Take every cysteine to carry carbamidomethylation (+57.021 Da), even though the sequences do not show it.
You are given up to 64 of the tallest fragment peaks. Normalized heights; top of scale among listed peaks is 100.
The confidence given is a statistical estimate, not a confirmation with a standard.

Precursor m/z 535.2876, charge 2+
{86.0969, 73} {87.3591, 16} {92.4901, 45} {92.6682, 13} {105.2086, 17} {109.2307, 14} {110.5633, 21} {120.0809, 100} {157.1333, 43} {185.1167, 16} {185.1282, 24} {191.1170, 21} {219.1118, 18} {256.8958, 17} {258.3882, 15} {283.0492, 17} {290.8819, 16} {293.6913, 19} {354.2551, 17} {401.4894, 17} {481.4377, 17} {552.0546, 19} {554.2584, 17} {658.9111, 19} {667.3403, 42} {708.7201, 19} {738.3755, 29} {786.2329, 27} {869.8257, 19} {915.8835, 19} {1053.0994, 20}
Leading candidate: LAFALSERY
Confidence: high, 99%
Other contenders: n/a
Mods: none; Molecular formula: C50H76N12O14; Explained intensity: 47%; Cleavages seen: 4 of 8; Protein match: Hemoglobin subunit alpha-B-like (LOC115576217, A0A671UGD7); Species: Sparus aurata; Measured neutral mass: 1068.561 Da
Peak assignments:
554.2584	y4
667.3403	y5
738.3755	y6
185.1282	b2
157.1333	a2
191.1170	internal AF-CO
219.1118	internal AF
86.0969	imm L/I
120.0809	imm F

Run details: Sampled organism(s): Sparus aurata. Cleaved with trypsin. The peptides were measured on Q Exactive.